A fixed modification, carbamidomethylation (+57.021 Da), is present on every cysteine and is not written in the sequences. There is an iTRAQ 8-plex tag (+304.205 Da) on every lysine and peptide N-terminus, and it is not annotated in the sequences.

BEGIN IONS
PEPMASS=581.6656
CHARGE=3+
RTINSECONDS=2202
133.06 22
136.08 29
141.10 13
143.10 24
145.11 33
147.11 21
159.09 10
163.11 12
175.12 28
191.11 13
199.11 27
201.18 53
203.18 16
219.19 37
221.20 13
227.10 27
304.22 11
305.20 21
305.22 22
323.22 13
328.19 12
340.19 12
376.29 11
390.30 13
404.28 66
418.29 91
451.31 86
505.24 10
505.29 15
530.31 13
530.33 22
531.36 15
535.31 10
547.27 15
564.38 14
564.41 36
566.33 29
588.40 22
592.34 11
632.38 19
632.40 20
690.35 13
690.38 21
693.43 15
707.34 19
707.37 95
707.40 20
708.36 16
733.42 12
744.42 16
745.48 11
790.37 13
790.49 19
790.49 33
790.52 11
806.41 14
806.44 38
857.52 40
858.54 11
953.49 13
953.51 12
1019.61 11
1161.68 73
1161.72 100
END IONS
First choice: VMGDVFPELK (very high, 99%)
PTMs: only the fixed ones; Chemical formula: C66[13C]14H131N17[15N]2O21S; Error: -8.5 ppm; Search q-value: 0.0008
Peaks accounted for:
  707.37 b4
  451.31 y1
  404.28 b1
  806.44 b5
  564.41 y2
  790.49 y4
  693.43 y3
  953.51 b6
  592.34 b3
  1019.61 y6-NH3
  376.29 a1
  535.31 b2

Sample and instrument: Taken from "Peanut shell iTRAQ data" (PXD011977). The sample was obtained from Arachis hypogaea. Sample details: run type: fraction series; material: shell; extract: high-pH reversed-phase peptide fraction; itraq channels: mixed treatment conditions. Enzymatic digestion was performed using trypsin. The measurements were made on TripleTOF 5600.